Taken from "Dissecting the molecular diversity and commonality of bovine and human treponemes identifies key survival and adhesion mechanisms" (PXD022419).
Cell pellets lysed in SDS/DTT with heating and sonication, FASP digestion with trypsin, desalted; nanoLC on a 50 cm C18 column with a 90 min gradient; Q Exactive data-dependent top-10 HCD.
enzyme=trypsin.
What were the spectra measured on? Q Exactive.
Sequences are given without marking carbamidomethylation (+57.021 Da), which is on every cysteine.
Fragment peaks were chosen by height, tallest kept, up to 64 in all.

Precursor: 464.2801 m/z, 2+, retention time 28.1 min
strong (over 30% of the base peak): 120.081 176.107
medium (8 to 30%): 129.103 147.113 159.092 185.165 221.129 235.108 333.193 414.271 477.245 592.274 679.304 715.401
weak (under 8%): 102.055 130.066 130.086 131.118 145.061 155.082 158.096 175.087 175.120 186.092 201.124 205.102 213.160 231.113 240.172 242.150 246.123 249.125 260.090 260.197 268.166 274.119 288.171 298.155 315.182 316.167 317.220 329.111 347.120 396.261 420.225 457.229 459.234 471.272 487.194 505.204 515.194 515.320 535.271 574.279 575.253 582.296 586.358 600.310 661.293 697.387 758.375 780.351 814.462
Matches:
1. IVEATPGLK	0.99
Calculated monoisotopic mass: 926.5437 Da
Precursor mass error: +2.1 ppm
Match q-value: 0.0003
Protein: Protein-glutamate methylesterase/protein-glutamine glutaminase (cheB, S5ZZZ7)
Neutral mass: 926.546 Da
Assignments:
E immonium 102.055
y1-H2O 129.103
y1-NH3 130.086
y1 147.113
a2 185.165
b2 213.160
y2 260.197
PGL internal 268.166
y3 317.220
y4-H2O 396.261
y4 414.271
y5 515.320
y6 586.358
y7-H2O 697.387
y7 715.401
y8 814.462